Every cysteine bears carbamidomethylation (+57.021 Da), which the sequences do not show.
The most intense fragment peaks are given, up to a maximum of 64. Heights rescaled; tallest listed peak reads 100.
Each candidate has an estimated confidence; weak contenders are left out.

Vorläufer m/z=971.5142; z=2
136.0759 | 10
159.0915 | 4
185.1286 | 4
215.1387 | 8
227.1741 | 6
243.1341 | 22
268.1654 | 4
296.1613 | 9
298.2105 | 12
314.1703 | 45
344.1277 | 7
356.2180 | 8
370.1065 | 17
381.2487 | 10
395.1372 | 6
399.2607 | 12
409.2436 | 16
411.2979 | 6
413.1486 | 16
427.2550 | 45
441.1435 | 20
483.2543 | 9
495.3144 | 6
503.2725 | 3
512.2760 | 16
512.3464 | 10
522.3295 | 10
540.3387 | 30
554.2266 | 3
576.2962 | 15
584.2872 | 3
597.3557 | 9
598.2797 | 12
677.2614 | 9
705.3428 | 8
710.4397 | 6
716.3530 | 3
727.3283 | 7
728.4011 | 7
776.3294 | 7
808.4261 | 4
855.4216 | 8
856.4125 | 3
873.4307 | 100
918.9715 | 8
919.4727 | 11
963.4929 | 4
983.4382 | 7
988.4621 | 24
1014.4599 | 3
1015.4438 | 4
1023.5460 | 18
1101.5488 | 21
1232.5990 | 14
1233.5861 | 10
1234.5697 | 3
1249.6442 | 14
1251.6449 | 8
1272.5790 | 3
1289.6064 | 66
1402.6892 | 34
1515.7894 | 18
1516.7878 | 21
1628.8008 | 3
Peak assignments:
| m/z | ion |
|---|---|
| 185.1286 | internal-LA |
| 215.1387 | a2 |
| 227.1741 | internal-IL |
| 243.1341 | b2 |
| 296.1613 | b3-18 |
| 298.2105 | internal-LAI |
| 314.1703 | b3 |
| 399.2607 | a4 |
| 409.2436 | b4-18 |
| 411.2979 | internal-LAIL |
| 427.2550 | b4 |
| 512.3464 | a5 |
| 522.3295 | b5-18 |
| 540.3387 | b5 |
| 576.2962 | y5 |
| 705.3428 | y6 |
| 710.4397 | b7 |
| 855.4216 | y8-18 |
| 856.4125 | y8-17 |
| 873.4307 | y8 |
| 988.4621 | y9 |
| 1101.5488 | y10 |
| 1232.5990 | y11 |
| 1272.5790 | y12-17 |
| 1289.6064 | y12 |
| 1402.6892 | y13 |
| 1515.7894 | y14 |
| 1516.7878 | y14 13C |
Sequences that fit:
1. ELAILLGMLDPAEKDEKG (0.99)
Cleavages seen: 11 of 17 | From protein: Peroxiredoxin-6 (PRDX6, P30041) | Protein positions: 109-126

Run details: The analysed material came from Homo sapiens. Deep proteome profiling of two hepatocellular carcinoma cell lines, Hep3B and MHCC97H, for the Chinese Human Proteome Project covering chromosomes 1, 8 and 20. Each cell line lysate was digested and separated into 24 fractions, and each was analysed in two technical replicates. Recorded for this sample: run type: fraction series; strain: Hep3B; material: cells; health: hepatocellular carcinoma; method: Q Exactive, data-dependent LC-MS/MS; fraction: fraction 11. For these spectra the fragmentation method was HCD.